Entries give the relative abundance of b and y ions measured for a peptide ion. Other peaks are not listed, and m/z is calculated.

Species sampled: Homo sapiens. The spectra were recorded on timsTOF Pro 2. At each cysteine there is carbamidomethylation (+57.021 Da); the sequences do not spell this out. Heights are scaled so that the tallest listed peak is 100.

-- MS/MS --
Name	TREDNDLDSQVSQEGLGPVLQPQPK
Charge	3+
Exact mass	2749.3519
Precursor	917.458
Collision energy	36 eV
# m/z,intensity,ion
453.774,71,y8^2+
469.277,63,y4
482.285,47,y9^2+
523.723,80,b9^2+
538.827,49,y10^2+
567.338,47,y11^2+
587.752,51,b10^2+
597.336,49,y5
637.286,49,b11^2+
680.802,65,b12^2+
695.888,49,y13^2+
710.420,36,y6
731.295,40,b6
739.404,64,y14^2+
744.832,43,b13^2+
809.353,100,b14^2+
809.488,30,y7
837.864,54,b15^2+
844.380,36,b7
894.406,75,b16^2+
896.484,35,y17^2+
906.541,81,y8
922.917,54,b17^2+
959.406,37,b8
963.562,63,y9
1020.977,14,b19^2+
1046.438,51,b9
1133.668,29,y11
1141.548,38,b21^2+
1174.497,39,b10
1182.588,30,y22^2+
1262.710,35,y12
1273.566,15,b11
1360.598,21,b12
1390.769,43,y13
1477.801,6,y14
1674.720,16,b15

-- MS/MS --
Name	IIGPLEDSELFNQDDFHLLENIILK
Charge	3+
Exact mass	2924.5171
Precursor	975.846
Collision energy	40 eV
# m/z,intensity,ion
600.408,63,y5
623.376,51,b6
825.435,74,b8
856.454,54,y14^2+
929.989,85,y15^2+
954.478,100,b9
955.619,36,y8
1152.081,45,y19^2+
1350.182,40,y23^2+

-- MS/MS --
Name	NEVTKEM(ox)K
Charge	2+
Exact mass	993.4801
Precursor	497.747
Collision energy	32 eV
# m/z,intensity,ion
244.093,22,b2
294.148,78,y2
423.191,42,y3
551.286,54,y4
701.346,51,b6
751.402,100,y6

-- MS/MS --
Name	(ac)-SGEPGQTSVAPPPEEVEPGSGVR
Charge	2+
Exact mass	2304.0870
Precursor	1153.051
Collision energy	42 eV
# m/z,intensity,ion
316.114,78,b3
572.315,100,y6
598.247,43,b6
699.294,21,b7
701.358,51,y7
786.326,80,b8
885.395,74,b9
956.432,34,b10
1247.590,54,b13
1252.617,24,y12
1349.670,79,y13
1420.707,49,y14
1519.775,53,y15

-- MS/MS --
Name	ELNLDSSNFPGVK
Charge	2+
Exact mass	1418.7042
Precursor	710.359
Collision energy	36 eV
# m/z,intensity,ion
357.177,42,b3
400.255,54,y4
470.261,100,b4
585.288,34,b5
661.367,34,y6
748.399,33,y7
835.431,33,y8
950.458,34,y9
1020.463,8,b9

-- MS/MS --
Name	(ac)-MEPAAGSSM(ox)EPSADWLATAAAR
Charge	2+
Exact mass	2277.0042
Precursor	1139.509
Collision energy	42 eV
# m/z,intensity,ion
246.156,91,y2
317.193,39,y3
388.230,35,y4
400.154,79,b3
471.191,52,b4
489.278,100,y5
542.228,49,b5
560.315,32,y6
599.249,67,b6
673.399,7,y7
686.281,25,b7
773.313,43,b8
859.478,43,y8
974.505,19,y9
1045.542,64,y10
1132.575,49,y11
1229.627,35,y12
1358.670,38,y13

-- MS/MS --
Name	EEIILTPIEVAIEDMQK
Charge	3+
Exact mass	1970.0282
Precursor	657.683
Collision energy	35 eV
# m/z,intensity,ion
372.177,52,b3
406.212,100,y3
467.239,8,y8^2+
485.261,30,b4
521.239,43,y4
598.345,58,b5
650.281,43,y5
699.392,55,b6
763.365,24,y6
834.403,94,y7
933.471,35,y8
1062.514,50,y9
1208.677,41,b11

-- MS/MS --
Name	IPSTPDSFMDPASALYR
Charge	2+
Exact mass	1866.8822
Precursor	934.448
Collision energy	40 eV
# m/z,intensity,ion
338.182,78,y2
611.304,49,b6
680.373,39,y6
698.336,88,b7
777.425,16,y7
892.452,57,y8
1023.493,30,y9
1091.471,52,b10
1170.561,91,y10
1257.593,74,y11
1259.561,97,b12
1372.620,100,y12
1469.673,35,y13

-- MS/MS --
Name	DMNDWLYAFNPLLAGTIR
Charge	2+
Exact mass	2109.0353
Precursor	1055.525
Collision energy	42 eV
# m/z,intensity,ion
476.145,100,b4
517.309,51,y5
840.530,69,y8
1009.408,80,b8
1101.641,49,y10
1172.679,54,y11